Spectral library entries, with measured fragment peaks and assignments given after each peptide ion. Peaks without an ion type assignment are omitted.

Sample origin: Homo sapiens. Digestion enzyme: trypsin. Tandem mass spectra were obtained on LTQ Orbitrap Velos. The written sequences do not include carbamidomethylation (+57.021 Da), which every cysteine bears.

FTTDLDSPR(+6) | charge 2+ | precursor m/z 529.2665
74.061 90 T immonium
86.097 723 L/I immonium
120.081 999 F immonium
157.097 22 int(SP-CO)
164.113 74 y1-NH3
181.139 156 y1
185.092 60 int(SP)
217.082 49 int(TD)
221.128 353 a2
229.119 18 int(DL)
231.113 125 b2-H2O
249.123 56 b2
261.165 164 y2-NH3
278.192 82 y2
344.144 17 int(DLD)
347.212 15 y3-H2O
348.197 18 y3-NH3
365.224 397 y3
480.252 135 y4
593.337 313 y5
708.359 117 y6
809.410 251 y7
910.454 76 y8
Confidence in the match: very high, 99%

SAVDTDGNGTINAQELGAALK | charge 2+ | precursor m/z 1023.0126
147.113 329 y1
159.077 724 b2
171.112 87 int(AV)
199.071 191 int(DT-H2O)
200.103 318 int(AQ)
215.103 340 int(VD)
217.083 387 int(DT)
258.145 281 b3
260.197 383 y2
298.139 70 int(VDT-H2O)
313.188 256 int(LGAA)
314.098 211 int(DTD-H2O)
314.144 76 int(NAQ)
316.150 84 int(VDT)
329.145 70 int(AQE)
331.234 394 y3
332.107 81 int(DTD)
353.183 164 int(QEL-H2O)
355.164 71 b4-H2O
371.190 78 int(QEL)
373.172 199 b4
386.203 74 int(NGTI)
402.270 303 y4
442.228 91 int(AQEL)
443.188 212 int(NAQE)
459.292 999 y5
572.377 822 y6
589.246 73 b6
683.403 84 y7-H2O
701.422 482 y7
812.450 197 y8-NH3
829.472 320 y8
900.522 521 y9
1014.558 747 y10
1127.646 394 y11
1228.686 204 y12
1285.709 405 y13
1456.767 162 y15
1457.779 200 y15 13C
1571.817 75 y16
Confidence in the match: very high, 99%

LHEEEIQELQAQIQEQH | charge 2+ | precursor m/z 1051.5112
156.077 649 y1
223.156 78 a2
242.150 117 int(IQ)
251.151 999 b2
258.108 180 int(QE)
267.108 411 y2-NH3
380.194 518 b3
395.171 160 y3-H2O
396.148 95 y3-NH3
509.238 161 b4
524.214 162 y4-NH3
525.199 109 int(HEEE)
541.238 139 y4
638.281 525 b5
654.314 130 y5
751.362 339 b6
853.417 143 y7
1008.473 192 b8
Confidence in the match: very high, 99%

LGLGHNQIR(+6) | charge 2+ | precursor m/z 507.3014
86.097 999 L/I immonium
110.072 241 H immonium
143.118 178 a2
164.113 39 y1-NH3
167.093 101 int(GH-CO)
171.113 130 b2
181.139 199 y1
195.088 113 int(GH)
243.109 41 int(NQ)
252.110 35 int(HN)
277.197 32 y2-NH3
294.224 57 y2
309.130 31 int(GHN)
328.682 11 y5-NH3++
337.196 288 y5++
357.193 37 y6-NH3++
365.706 179 y6++
437.190 33 int(GHNQ)
442.249 12 y8-NH3++
450.758 150 y8++
519.295 43 y4-NH3
536.324 377 y4
656.355 10 y5-NH3
673.382 128 y5
713.383 14 y6-NH3
730.404 301 y6
843.483 49 y7
900.510 92 y8
Confidence in the match: very high, 99%